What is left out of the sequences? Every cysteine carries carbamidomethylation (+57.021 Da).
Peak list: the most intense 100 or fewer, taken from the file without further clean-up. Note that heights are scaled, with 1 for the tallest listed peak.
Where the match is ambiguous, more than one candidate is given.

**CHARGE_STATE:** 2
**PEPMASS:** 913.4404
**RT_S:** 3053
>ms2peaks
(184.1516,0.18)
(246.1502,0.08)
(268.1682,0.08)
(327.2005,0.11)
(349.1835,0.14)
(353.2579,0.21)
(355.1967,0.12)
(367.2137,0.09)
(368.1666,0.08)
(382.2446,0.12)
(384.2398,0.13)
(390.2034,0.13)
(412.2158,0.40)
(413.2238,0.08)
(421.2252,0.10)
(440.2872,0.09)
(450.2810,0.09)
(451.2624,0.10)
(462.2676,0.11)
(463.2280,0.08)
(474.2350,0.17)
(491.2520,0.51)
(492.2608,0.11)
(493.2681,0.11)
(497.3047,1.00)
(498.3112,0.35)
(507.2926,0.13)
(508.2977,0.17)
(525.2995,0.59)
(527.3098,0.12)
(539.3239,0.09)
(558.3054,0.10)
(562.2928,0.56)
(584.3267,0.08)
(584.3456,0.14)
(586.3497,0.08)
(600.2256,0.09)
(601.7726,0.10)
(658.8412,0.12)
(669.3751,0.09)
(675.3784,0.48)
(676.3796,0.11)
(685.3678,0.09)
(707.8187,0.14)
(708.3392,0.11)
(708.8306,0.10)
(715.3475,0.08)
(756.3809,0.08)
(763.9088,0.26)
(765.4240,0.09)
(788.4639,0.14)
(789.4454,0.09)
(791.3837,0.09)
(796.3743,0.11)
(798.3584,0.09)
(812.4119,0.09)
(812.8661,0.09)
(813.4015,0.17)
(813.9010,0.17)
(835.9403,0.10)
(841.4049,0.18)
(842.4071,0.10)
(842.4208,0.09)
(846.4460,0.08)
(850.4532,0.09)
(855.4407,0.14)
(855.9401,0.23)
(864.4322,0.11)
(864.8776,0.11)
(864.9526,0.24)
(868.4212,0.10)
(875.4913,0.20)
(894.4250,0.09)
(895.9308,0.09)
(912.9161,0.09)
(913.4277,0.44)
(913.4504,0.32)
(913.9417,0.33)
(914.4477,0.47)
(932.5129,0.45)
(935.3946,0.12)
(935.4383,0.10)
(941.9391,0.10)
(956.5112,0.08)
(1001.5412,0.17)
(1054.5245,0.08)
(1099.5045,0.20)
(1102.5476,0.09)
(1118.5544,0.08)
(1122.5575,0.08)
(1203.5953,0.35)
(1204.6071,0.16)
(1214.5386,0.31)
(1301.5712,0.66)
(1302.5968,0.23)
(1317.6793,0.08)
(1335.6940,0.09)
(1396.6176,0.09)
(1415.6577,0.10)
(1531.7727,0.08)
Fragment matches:
- 246.15: y2 +AR
- 390.20: y4 +GS
- 491.25: y5 +T
- 562.29: y6 +A
- 675.38: y7 +L
- 788.46: y8 +L
- 875.49: y9 +S
- 932.51: y10 +G
- 1099.50: y11 +S[Phospho]
- 1214.54: y12 +D
- 1301.57: y13 +S
- 707.82: y14 2+ +L
- 841.40: y17 2+ +GPL
- 412.22: b5
- 525.30: b6 +L
- 474.24: y5-NH3
- 1001.54: y11-H3PO4
- 1203.60: y13-H3PO4
- 1396.62: y14-H2O
- 658.84: y14-H3PO4 2+
- 763.91: y16-H3PO4 2+
- 835.94: y18-H3PO4 2+
- 507.29: b6-H2O
- 796.37: b9-H3PO4
- 497.30: a6
- 864.43: prec-H3PO4 2+
- 913.43: prec 2+
- 355.20: internal SGPL
- 498.31: a6 13C
- 676.38: y7 13C
- 1204.61: y13-H3PO4 13C
Proposed sequence: GSGPLLSDS[Phospho]GSLLATGSAR
Certainty: 0.99
Share of listed intensity explained: 52%; Bonds covered: 13 of 18; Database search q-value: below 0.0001; Protein's organism: Homo sapiens; Order not shown by the fragments: G1-S2, G3-L5, G16-S17, A18-R19

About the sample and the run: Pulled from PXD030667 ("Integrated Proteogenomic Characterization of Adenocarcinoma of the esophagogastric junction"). The sample under study is from Homo sapiens. Proteolysis was carried out with trypsin. Measurements were performed with autoflex as the instrument.